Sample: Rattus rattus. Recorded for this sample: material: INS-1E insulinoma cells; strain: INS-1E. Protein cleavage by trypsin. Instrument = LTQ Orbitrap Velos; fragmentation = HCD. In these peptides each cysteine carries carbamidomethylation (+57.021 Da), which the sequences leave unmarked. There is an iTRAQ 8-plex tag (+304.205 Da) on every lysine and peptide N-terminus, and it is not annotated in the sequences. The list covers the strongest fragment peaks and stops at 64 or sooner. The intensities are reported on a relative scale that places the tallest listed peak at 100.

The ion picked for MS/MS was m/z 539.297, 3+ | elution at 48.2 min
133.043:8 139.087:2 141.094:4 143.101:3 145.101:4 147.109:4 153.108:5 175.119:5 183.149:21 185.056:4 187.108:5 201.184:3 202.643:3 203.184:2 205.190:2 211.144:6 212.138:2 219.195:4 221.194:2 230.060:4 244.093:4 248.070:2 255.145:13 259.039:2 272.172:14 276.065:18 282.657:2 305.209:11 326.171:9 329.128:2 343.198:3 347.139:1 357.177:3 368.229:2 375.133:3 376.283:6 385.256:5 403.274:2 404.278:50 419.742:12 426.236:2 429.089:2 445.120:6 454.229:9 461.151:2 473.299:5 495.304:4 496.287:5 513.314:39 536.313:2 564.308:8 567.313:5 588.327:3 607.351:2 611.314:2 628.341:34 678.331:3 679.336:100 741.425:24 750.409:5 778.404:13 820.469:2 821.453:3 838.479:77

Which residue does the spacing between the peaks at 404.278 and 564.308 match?
The interval measures 160.030 and matches cysteine (C) with carbamidomethylation, residue mass 160.031.

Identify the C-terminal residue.
Arginine, i.e. R.

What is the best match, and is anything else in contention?
VCDVPLDQLPR (prob. 0.99)

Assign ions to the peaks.
175.119 = y1, 272.172 = y2, 385.256 = y3, 513.314 = y4, 628.341 = y5, 741.425 = y6, 838.479 = y7, 419.742 = y7(2+), 404.278 = b1, 564.308 = b2, 679.336 = b3, 778.404 = b4, 255.145 = y2-NH3, 368.229 = y3-NH3, 495.304 = y4-H2O, 496.287 = y4-NH3, 611.314 = y5-NH3, 820.469 = y7-H2O, 821.453 = y7-NH3, 376.283 = a1, 536.313 = a2, 750.409 = a4, 183.149 = internal PL-CO, 211.144 = internal PL, 244.093 = internal DQ, 248.070 = internal CD-CO, 276.065 = internal CD, 326.171 = internal PLD, 357.177 = internal LDQ, 375.133 = internal CDV, 454.229 = internal PLDQ, 567.313 = internal PLDQL, 133.043 = imm. C(cam), 305.209 = tag ion